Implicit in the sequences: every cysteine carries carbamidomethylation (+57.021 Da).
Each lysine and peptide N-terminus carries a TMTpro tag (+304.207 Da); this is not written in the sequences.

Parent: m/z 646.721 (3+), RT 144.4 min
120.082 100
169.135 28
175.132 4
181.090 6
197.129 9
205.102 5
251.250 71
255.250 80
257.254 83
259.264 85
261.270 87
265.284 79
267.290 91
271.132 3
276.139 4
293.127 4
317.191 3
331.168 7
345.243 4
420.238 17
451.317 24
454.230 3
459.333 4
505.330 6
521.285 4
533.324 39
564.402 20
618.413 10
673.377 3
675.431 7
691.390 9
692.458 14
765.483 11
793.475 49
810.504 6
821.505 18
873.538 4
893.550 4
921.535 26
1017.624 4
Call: DLLFQPVEQLK
How sure: very strong, 99%
Elemental formula: C78[13C]14H150N16[15N]4O24
Measured neutral mass: 1937.141 Da
Peak identities:
120.082 100 imm. F
169.135 28 ?
175.132 4 ?
181.090 6 ?
197.129 9 ?
205.102 5 ?
251.250 71 ?
255.250 80 ?
257.254 83 ?
259.264 85 ?
261.270 87 ?
265.284 79 ?
267.290 91 ?
271.132 3 ?
276.139 4 ?
293.127 4 ?
317.191 3 ?
331.168 7 ?
345.243 4 ?
420.238 17 b1
451.317 24 y1
454.230 3 int QPVE
459.333 4 ?
505.330 6 a2
521.285 4 ?
533.324 39 b2
564.402 20 y2
618.413 10 a3
673.377 3 ?
675.431 7 y3-17
691.390 9 ?
692.458 14 y3
765.483 11 a4
793.475 49 b4
810.504 6 ?
821.505 18 y4
873.538 4 ?
893.550 4 ?
921.535 26 b5
1017.624 4 y6

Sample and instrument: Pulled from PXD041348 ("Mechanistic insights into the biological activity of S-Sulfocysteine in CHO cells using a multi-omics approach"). Taxon: Cricetulus griseus. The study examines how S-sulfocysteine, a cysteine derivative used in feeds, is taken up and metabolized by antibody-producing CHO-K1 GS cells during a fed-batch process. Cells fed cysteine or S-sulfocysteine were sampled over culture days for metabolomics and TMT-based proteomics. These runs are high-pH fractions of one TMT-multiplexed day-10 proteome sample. Sample conditions: run type: fraction series; strain: CHO-K1 GS; material: cells; extract: tryptic peptides, high pH reversed-phase fraction; fraction: fraction 3. The proteins were cleaved with trypsin. Instrument for these spectra: timsTOF Pro.